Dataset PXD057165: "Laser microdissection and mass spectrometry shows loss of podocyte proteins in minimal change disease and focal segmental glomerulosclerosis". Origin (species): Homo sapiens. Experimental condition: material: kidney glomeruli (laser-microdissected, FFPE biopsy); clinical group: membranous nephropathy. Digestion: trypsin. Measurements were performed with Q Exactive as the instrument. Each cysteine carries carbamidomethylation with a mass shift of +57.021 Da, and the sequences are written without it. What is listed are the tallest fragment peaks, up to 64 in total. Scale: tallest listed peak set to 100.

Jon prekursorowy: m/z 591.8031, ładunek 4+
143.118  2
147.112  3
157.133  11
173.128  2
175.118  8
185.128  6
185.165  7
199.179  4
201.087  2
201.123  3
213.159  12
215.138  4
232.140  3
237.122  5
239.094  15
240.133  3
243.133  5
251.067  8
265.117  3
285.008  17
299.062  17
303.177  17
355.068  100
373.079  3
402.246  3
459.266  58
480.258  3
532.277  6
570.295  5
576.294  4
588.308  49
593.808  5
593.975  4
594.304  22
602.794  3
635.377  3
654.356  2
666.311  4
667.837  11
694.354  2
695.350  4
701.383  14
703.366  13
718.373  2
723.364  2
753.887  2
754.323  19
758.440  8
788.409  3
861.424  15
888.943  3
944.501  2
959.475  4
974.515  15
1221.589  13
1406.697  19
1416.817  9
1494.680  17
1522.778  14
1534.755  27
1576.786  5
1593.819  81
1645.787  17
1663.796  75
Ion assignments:
| m/z | ion |
|---|---|
| 157.13 | int(LA-CO) |
| 175.12 | y1 |
| 185.13 | int(LA) |
| 201.09 | int(AE) |
| 215.14 | int(EL-CO) |
| 232.14 | y2 |
| 240.13 | b2-H2O |
| 243.13 | int(EL) |
| 303.18 | y3 |
| 402.25 | y4 |
| 459.27 | y5 |
| 570.30 | y6-H2O |
| 588.31 | y6 |
| 602.79 | b11-NH3++ |
| 666.31 | b6 |
| 667.84 | b12++ |
| 694.35 | b13-H2O++ |
| 701.38 | y7 |
| 703.37 | b13++ |
| 888.94 | b16++ |
| 959.48 | y9 |
| 974.52 | b9-H2O |
| 1221.59 | b11 |
| 1534.76 | b14 |
| 1645.79 | b15-H2O |
| 1663.80 | b15 |
Candidate: EKHAAEVARDNLAEELEGVAGR [99%]
PTMs: none | Molecular formula: C98H162N32O36 | Monoisotopic mass: 2363.1829 Da | Mass error: +0.1 ppm | Explained intensity: 45% | Source protein: Nestin (NES, P48681) | Protein positions: 73-94 | Species: Homo sapiens | Precursor neutral mass: 2363.183 Da | Order not shown by the fragments: E1-E6, V7-N11